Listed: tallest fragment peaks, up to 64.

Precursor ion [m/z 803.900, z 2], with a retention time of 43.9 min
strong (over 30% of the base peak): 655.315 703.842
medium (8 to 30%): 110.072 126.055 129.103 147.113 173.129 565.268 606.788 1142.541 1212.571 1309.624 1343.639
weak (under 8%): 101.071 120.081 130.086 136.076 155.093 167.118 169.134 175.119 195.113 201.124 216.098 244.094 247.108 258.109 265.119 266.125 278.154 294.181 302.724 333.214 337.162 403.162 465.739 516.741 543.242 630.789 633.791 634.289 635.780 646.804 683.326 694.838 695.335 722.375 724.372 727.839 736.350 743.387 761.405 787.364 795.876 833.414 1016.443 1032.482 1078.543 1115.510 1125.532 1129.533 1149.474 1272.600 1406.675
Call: TVPPPVNTHQEQ[+0.9840]MK
Estimated probability: 40%
Lower-ranked matches: TVPPPVNTHQ[+0.9840]EQMK (confidence 30%); TVPPPVN[+0.9840]THQEQMK (confidence 25%)
Same sequence; the site is what is uncertain.
From protein: Involucrin (IVL, P07476)
Organism: Homo sapiens
Observed mass: 1605.785 Da
Peak labels (top candidate):
147.11: y1
278.15: y2
1016.44: y8
1115.51: y9
1212.57: y10
606.79: y10++
1309.62: y11
655.32: y11++
1406.68: y12
703.84: y12++
201.12: b2
129.10: y1-H2O
130.09: y1-NH3
646.80: y11-NH3++
694.84: y12-H2O++
695.34: y12-NH3++
173.13: a2
167.12: internal PP-CO
195.11: internal PP
216.10: internal NT
258.11: internal QE
266.13: internal HQ
294.18: internal VPP
101.07: Imm-Q
110.07: Imm-H

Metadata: Material from Homo sapiens was analysed. Conditions of this sample: material: saliva; clinical group: healthy; fraction: 5. Proteins were digested with trypsin. Spectra were acquired by HCD fragmentation.